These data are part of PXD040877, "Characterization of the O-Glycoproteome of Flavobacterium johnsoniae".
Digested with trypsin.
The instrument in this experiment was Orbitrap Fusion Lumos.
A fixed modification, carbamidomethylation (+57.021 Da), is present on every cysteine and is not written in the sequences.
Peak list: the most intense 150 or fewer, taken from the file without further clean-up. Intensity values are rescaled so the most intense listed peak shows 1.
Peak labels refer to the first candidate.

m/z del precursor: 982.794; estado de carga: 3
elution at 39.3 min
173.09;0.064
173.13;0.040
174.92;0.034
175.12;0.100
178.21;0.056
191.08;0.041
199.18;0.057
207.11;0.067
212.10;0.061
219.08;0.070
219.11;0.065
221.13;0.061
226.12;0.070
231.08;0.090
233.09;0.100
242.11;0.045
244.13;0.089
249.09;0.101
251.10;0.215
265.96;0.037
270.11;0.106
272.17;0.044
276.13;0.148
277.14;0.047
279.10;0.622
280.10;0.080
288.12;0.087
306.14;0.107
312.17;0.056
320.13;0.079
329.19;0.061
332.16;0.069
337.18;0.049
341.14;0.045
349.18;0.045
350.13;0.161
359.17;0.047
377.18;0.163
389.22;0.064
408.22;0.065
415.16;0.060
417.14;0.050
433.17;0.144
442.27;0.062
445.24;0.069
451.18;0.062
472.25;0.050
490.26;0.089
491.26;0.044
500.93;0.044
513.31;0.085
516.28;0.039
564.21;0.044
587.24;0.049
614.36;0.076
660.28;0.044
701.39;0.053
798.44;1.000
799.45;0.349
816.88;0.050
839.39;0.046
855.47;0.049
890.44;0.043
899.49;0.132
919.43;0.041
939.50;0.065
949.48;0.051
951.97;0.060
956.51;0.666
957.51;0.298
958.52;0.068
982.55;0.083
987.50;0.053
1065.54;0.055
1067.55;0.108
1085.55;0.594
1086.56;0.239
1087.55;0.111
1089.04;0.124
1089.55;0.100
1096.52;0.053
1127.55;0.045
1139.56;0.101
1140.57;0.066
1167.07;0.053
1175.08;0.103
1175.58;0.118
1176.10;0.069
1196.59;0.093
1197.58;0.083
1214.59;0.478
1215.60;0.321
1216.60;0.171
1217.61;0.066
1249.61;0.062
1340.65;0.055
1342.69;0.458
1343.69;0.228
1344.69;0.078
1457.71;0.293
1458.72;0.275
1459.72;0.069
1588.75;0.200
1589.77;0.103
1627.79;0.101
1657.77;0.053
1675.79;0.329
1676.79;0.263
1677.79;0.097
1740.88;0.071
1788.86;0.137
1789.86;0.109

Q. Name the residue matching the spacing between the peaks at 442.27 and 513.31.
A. The distance between the peaks is 71.04, which fits the residue mass of alanine (A), 71.04.

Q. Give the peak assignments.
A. {"173.09": "internal AT", "175.12": "y(1)", "191.08": "internal M(ox)A-CO", "219.08": "internal M(ox)A", "219.11": "internal FA", "231.08": "internal TM(ox)-H2O", "244.13": "internal DK", "249.09": "internal TM(ox)", "251.10": "a(2)", "270.11": "internal DAT-H2O", "272.17": "y(2)", "276.13": "internal GFA", "277.14": "internal GFA 13C", "279.10": "b(2)", "280.10": "b(2) 13C", "288.12": "internal DAT", "306.14": "internal TGF", "312.17": "y(3)-NH3", "320.13": "internal ATM(ox)", "329.19": "y(3)", "332.16": "internal LSM", "350.13": "b(3)", "377.18": "internal ATGF", "389.22": "internal GFAL", "433.17": "b(4)-H2O", "442.27": "y(4)", "445.24": "internal LLSM", "451.18": "b(4)", "513.31": "y(5)", "614.36": "y(6)", "701.39": "y(7)", "798.44": "y(8)", "799.45": "y(8) 13C", "899.49": "y(9)", "956.51": "y(10)", "957.51": "y(10) 13C", "958.52": "y(10) 13C2", "1067.55": "y(11)-H2O", "1085.55": "y(11)", "1086.56": "y(11) 13C", "1087.55": "y(11) 13C2", "1089.04": "y(21)++", "1089.55": "y(21)++ 13C", "1139.56": "y(22)++", "1175.08": "y(23)++", "1175.58": "y(23)++ 13C", "1196.59": "y(12)-H2O", "1197.58": "y(12)-H2O 13C", "1214.59": "y(12)", "1215.60": "y(12) 13C", "1216.60": "y(12) 13C2", "1217.61": "y(12) 13C3", "1342.69": "y(13)", "1343.69": "y(13) 13C", "1344.69": "y(13) 13C2", "1457.71": "y(14)", "1458.72": "y(14) 13C", "1459.72": "y(14) 13C2", "1588.75": "y(15)", "1589.77": "y(15) 13C", "1657.77": "y(16)-H2O", "1675.79": "y(16)", "1676.79": "y(16) 13C", "1677.79": "y(16) 13C2", "1788.86": "y(17)", "1789.86": "y(17) 13C"}

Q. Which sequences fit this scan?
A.
1) YDATM(ox)ATGFALLSMDKEEGTPSTALGPR (prob. 99%)

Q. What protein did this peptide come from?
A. Transcriptional regulator, MarR family (Fjoh_4752, A5FAL6), residues 28 to 55.

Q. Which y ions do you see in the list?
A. y1, y2, y3, y4, y5, y6, y7, y8, y9, y10, y11, y12, y13, y14, y15, y16, y17, y21, y22 and y23.